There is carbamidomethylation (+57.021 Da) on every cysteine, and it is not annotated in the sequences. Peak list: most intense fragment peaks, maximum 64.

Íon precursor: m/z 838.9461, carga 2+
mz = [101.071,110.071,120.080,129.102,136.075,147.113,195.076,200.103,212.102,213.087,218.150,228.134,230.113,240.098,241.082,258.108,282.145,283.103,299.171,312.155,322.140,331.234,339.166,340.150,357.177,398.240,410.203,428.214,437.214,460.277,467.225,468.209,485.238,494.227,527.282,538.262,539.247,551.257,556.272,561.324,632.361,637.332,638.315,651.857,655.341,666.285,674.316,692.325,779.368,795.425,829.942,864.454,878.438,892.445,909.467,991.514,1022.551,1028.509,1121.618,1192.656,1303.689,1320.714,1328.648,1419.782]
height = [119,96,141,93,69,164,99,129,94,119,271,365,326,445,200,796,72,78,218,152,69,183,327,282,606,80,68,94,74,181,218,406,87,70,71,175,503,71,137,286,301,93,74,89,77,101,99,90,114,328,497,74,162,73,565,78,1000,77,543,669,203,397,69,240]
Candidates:
1) QEVQAVLNYATEIAK (near certain, 99%)
Elemental formula: C74H121N19O25 | Calculated monoisotopic mass: 1675.8781 Da | Precursor mass error: -0.3 ppm | Cleavages seen: 13 of 14 | Order not shown by the fragments: Q1-E2
Annotated peaks: y(1) at 147.113 | y(2) at 218.150 | y(3) at 331.234 | y(4) at 460.277 | y(5) at 561.324 | y(6) at 632.361 | y(7) at 795.425 | y(8) at 909.467 | y(9) at 1022.551 | y(10) at 1121.618 | y(11) at 1192.656 | y(12) at 1320.714 | y(13) at 1419.782 | b(2) at 258.108 | b(3) at 357.177 | b(4) at 485.238 | b(5) at 556.272 | b(6) at 655.341 | y(1)-H2O at 129.102 | y(8)-NH3 at 892.445 | y(12)-NH3 at 1303.689 | y(12)-H2O(2+) at 651.857 | b(2)-H2O at 240.098 | b(2)-NH3 at 241.082 | b(3)-H2O at 339.166 | b(3)-NH3 at 340.150 | b(4)-H2O at 467.225 | b(4)-NH3 at 468.209 | b(5)-H2O at 538.262 | b(5)-NH3 at 539.247 | b(6)-H2O at 637.332 | b(6)-NH3 at 638.315 | b(8)-H2O at 864.454 | b(9)-NH3 at 1028.509 | b(12)-H2O at 1328.648 | a(1) at 101.071 | a(2) at 230.113 | p-H2O(2+) at 829.942 | internal QA at 200.103 | internal VQ at 228.134 | internal VQA at 299.171 | internal VQAV at 398.240 | internal EVQA at 428.214 | Y immonium at 136.075

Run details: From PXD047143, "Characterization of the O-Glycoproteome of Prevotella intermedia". The sample was taken from Prevotella intermedia ATCC 25611 = DSM 20706. Sample details: strain: ATCC 25611. Digestion was done with trypsin. Instrument for these spectra: Orbitrap Fusion Lumos.